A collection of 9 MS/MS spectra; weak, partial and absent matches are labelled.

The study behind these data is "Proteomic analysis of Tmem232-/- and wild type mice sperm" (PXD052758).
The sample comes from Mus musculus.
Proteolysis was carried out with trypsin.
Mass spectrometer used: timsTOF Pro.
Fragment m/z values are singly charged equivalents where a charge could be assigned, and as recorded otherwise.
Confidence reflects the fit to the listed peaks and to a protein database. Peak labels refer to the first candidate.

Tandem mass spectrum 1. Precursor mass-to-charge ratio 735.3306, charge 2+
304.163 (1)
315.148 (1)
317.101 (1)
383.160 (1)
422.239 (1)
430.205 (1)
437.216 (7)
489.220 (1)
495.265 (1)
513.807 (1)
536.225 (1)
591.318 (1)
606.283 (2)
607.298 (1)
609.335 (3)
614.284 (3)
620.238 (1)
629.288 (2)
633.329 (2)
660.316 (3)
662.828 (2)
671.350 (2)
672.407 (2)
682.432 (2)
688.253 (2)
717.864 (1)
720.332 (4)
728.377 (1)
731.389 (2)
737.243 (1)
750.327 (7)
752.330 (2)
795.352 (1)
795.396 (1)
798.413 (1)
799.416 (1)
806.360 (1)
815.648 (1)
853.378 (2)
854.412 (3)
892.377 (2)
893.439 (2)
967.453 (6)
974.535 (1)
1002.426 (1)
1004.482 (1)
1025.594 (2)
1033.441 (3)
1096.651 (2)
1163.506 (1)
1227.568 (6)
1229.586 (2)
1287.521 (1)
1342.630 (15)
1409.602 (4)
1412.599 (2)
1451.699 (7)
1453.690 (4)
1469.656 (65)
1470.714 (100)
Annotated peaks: 437.216 y3+, 720.332 y6+, 892.377 y8+, 1287.521 y11+, 750.327 b6+, 1033.441 b9+, 430.205 b3-NH3+, 1469.656 prec+
Assignment: (+26)-RYTMGDAPDFDR
How sure: doubtful, 25%

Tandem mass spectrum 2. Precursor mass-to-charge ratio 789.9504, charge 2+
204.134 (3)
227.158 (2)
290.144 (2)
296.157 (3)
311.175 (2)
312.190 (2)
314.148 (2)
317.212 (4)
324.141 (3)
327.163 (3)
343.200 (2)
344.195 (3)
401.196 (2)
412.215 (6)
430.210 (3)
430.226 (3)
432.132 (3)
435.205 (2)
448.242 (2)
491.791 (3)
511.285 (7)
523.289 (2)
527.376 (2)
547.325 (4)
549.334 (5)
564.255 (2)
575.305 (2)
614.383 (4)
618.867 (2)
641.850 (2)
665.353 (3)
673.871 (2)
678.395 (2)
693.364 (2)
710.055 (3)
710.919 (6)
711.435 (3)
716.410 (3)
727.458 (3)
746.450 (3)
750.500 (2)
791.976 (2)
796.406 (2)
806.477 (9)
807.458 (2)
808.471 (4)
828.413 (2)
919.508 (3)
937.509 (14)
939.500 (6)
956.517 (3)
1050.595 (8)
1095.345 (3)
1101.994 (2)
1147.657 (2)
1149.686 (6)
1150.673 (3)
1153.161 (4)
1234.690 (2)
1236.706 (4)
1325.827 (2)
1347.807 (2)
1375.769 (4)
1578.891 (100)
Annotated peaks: -
Assignment: unknown

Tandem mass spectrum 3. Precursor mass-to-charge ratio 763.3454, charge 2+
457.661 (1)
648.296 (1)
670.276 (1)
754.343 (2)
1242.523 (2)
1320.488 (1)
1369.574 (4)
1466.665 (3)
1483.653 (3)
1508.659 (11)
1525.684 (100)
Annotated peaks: 670.276 y5+, 1369.574 y11+, 754.343 prec-H2O++, 1525.684 prec+
Assignment: RQLEEAEEESQR, carrying a sodium ion in place of a proton (+21.982 Da) at an undetermined site
How sure: tentative, 40%

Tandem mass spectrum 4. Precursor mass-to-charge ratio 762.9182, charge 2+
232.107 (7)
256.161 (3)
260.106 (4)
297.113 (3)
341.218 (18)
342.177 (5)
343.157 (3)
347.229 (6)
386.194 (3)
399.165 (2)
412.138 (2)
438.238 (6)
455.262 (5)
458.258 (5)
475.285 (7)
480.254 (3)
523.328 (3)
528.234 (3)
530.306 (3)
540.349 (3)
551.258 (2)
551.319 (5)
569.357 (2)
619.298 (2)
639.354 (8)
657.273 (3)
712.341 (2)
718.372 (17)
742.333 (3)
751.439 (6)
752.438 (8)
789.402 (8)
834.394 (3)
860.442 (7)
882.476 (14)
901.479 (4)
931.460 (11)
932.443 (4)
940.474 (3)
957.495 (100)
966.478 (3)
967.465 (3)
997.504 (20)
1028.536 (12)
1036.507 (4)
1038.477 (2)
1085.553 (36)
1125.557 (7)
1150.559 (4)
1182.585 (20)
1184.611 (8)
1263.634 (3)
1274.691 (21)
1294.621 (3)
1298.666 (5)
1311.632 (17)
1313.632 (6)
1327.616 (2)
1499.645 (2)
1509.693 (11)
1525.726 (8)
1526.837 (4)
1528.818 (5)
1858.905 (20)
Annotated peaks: 530.306 y5+, 718.372 y7+, 789.402 y8+, 860.442 y9+, 957.495 y10+, 1028.536 y11+, 1085.553 y12+, 1184.611 y13+, 1298.666 y14+, 341.218 b3+, 940.474 y10-NH3+, 551.319 b6-NH3+, 260.106 internal-AGM, 342.177 internal-NVGA
Assignment: ILNVGAPAAGMNAAVR
How sure: confident, 99%
Protein's organism: Mus musculus
Specificity: one end was not made by the enzyme
Order not fixed by the main ion series: G10-M11, N12-R16

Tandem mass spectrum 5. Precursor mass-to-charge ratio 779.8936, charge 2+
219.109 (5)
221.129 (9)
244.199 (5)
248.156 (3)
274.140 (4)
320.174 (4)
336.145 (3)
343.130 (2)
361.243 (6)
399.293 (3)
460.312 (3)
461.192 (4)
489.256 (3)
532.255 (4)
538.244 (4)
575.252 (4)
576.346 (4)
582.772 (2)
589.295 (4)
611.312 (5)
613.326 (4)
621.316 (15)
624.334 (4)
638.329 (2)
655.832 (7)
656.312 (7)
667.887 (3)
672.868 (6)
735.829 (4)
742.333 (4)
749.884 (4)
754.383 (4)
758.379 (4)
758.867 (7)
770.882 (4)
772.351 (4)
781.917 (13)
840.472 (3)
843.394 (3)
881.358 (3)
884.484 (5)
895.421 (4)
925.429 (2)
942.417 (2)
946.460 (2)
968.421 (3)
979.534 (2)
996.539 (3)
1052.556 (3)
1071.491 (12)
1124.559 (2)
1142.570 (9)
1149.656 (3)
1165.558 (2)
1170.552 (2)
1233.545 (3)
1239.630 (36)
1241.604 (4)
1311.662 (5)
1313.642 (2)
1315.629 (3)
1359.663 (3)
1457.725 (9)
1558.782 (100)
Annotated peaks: -
Assignment: no peptide assigned

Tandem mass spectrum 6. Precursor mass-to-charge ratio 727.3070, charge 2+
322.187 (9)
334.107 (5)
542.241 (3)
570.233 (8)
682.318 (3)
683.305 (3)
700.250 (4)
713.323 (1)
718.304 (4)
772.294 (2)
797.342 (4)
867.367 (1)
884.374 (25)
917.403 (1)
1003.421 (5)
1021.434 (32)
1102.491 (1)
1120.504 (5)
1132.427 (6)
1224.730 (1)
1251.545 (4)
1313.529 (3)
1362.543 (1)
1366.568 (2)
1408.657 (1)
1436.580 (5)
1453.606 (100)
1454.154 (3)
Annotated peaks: 322.187 y2+, 682.318 y6+, 797.342 y7+, 884.374 y8+, 1021.434 y9+, 1120.504 y10+, 1251.545 y11+, 1366.568 y12+, 334.107 b3+, 570.233 b5+, 772.294 b7+, 1132.427 b11+, 1003.421 y9-H2O+, 1102.491 y10-H2O+, 542.241 a5+, 718.304 prec-H2O++, 1453.606 prec+
Assignment: SDMVHSDTSGDFR
How sure: confident, 99%
Protein's organism: Mus musculus
Specificity: one end was not made by the enzyme
Order not fixed by the main ion series: T8-D11, F12-R13

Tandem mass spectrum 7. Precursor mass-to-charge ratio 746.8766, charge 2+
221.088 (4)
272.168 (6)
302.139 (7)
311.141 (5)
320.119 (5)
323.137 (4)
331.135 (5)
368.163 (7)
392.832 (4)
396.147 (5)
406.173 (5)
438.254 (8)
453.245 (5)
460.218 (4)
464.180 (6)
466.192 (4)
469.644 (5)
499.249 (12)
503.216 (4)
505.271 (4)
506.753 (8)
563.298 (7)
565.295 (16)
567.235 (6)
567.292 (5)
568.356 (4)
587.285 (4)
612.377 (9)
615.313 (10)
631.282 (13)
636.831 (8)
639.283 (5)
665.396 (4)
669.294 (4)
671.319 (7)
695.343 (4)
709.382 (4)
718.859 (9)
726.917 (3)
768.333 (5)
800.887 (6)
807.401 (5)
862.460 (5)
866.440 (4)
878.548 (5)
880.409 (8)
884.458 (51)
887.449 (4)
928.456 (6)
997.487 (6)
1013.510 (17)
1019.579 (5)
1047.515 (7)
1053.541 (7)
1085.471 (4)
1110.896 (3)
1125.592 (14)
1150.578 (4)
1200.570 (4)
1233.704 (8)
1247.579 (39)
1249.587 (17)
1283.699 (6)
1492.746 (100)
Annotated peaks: 587.285 y5+, 884.458 y8+, 506.753 y9++, 1125.592 y10+, 563.298 y10++, 636.831 y11++, 221.088 b2+, 368.163 b3+, 807.401 b7+, 1053.541 b9+, 1247.579 b11+, 866.440 y8-H2O+, 1492.746 prec+
Assignment: GYFIQPTVFGDVK plus a sodium ion in place of a proton (+21.982 Da), site not determined
How sure: fairly confident, 90%
Protein's organism: Mus musculus

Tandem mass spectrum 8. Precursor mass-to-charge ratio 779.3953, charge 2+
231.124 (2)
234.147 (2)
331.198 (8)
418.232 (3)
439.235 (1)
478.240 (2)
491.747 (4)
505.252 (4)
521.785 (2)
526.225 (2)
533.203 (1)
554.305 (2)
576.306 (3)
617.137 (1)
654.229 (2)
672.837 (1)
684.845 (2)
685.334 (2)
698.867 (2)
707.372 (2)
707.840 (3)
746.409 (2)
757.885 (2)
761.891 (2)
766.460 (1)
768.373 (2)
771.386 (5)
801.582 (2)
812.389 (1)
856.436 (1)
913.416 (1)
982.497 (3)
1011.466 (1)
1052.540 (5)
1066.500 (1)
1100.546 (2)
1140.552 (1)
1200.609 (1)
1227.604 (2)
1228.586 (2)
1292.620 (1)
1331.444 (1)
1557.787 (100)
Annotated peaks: 234.147 y2+, 331.198 y3+, 418.232 y4+, 505.252 y5+, 576.306 y6+, 746.409 y8+, 1100.546 y12+, 812.389 b8+, 982.497 b10+, 491.747 b10++, 1140.552 b12+, 1227.604 b13+, 684.845 y14-NH3++, 1557.787 prec+
Assignment: TAERPGEAAVASSPSK
How sure: fairly confident, 90%
Protein's organism: Mus musculus
Specificity: one end was not made by the enzyme
Order not fixed by the main ion series: T1-R4, P5-A8, A9-V10, S15-K16

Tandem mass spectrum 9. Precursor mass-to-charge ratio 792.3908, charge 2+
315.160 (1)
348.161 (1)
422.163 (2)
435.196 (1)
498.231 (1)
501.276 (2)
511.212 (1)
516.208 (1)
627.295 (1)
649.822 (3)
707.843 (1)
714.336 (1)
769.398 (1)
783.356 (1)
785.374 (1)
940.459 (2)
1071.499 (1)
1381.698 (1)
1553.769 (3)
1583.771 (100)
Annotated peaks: 501.276 y5+, 422.163 b4+, 1583.771 prec+
Assignment: AVDNQVYVATASPAR and a sodium ion in place of a proton (+21.982 Da), position not fixed by the fragments
How sure: tentative, 40%